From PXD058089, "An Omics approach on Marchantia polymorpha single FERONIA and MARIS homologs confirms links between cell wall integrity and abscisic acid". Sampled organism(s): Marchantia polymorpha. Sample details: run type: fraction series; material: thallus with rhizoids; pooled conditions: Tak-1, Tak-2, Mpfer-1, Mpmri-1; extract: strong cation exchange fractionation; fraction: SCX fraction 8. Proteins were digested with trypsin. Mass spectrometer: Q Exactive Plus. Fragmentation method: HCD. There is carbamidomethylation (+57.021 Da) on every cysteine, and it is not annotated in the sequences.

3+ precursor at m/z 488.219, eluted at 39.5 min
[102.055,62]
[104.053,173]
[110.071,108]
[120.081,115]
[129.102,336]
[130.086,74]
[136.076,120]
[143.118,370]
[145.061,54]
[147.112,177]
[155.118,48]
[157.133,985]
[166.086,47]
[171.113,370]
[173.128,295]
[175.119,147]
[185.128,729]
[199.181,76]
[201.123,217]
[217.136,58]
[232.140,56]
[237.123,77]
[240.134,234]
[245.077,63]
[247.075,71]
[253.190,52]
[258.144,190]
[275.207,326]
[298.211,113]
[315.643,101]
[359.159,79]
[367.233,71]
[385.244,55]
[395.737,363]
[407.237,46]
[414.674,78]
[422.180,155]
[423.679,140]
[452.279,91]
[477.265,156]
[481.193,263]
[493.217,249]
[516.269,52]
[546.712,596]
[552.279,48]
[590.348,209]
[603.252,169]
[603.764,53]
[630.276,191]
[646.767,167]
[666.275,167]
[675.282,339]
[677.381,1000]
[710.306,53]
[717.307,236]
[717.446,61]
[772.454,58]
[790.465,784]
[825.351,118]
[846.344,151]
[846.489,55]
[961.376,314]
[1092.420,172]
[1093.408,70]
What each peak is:
* 102.055 = imm. E
* 104.053 = imm. M
* 110.071 = imm. H
* 143.118 = a2
* 145.061 = internal GS
* 171.113 = b2
* 173.128 = internal SL-CO
* 175.119 = y1
* 201.123 = internal SL
* 240.134 = b3-H2O
* 245.077 = internal DE
* 247.075 = internal MD
* 258.144 = b3
* 315.643 = y5^2
* 359.159 = y6^2
* 414.674 = y7-H2O^2
* 422.180 = y3
* 423.679 = y7^2
* 481.193 = y8^2
* 493.217 = y4
* 546.712 = y9^2
* 603.252 = y10^2
* 630.276 = y5
* 646.767 = y11^2
* 666.275 = y12-H2O^2
* 675.282 = y12^2
* 717.307 = y6
* 846.344 = y7
* 961.376 = y8
* 1092.420 = y9
Putative IDs:
  LGSLMDESHASCR 99%
Modified residues: only the fixed ones; Formula: C57H95N19O22S2; Calculated mass: 1461.6340 Da; Intensity explained: 47%; Observed mass: 1461.635 Da
Further peaks fit a co-eluting peptide: ALISLSDKK, charge 2, m/z 487.80; its peaks: y1 147.112, b2 185.128, y2 275.207, b3 298.211, b4 385.244, y4 477.265, y5 590.348, y6 677.381, y7 790.465